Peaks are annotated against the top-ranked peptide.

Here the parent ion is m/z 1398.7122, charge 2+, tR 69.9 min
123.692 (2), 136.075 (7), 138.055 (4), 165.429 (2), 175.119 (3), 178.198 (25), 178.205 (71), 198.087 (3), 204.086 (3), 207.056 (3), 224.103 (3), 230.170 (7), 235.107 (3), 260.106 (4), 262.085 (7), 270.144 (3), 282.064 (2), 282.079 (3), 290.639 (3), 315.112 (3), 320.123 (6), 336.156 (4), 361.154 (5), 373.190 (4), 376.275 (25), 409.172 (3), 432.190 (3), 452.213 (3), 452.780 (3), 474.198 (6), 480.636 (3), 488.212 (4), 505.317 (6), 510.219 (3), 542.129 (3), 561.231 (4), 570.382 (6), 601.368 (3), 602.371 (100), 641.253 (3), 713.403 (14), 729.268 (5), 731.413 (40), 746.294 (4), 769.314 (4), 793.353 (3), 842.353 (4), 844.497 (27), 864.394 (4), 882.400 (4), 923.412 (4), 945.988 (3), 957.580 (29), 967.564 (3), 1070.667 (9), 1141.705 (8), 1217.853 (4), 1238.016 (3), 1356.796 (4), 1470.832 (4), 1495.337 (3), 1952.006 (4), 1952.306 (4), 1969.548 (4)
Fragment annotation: 136.075 (imm(Y)), 230.170 (whole tag), 235.107 (internal YA), 260.106 (internal C(cam)V), 262.085 (internal TC(cam)), 320.123 (b3-H2O), 336.156 (internal YAT), 361.154 (internal TC(cam)V), 373.190 (internal C(cam)VL), 376.275 (y1), 409.172 (b4), 432.190 (internal ATC(cam)V), 505.317 (y2), 510.219 (b5), 602.371 (y3), 713.403 (y4-H2O), 731.413 (y4), 769.314 (b7), 844.497 (y5), 864.394 (b8-H2O), 882.400 (b8), 957.580 (y6), 1070.667 (y7), 1141.705 (y8), 1356.796 (y10), 1470.832 (y11)
Call: SSYATC(cam)VLVSEENTNAIIIEPEK(tmt)
How sure: 0.99
Other possibilities: none
Modifications: carbamidomethylation on C6 and a TMT 6/10/11-plex tag on K23
Monoisotopic mass: 2795.4102 Da
Mass error: -0.1 ppm
Measured neutral mass: 2795.410 Da

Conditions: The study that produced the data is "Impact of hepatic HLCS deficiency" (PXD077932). Organism of origin: Mus musculus. Experimental condition: run type: fraction series; material: liver; genotype: Hlcs floxed; time: 24 h fasted; tmt mix: eGFP-injected control and iCre-injected Hlcs liver knockout; fraction: 21. Proteolysis was carried out with trypsin. The peptide ions were fragmented by HCD; the mass spectrometer was Orbitrap Fusion Lumos.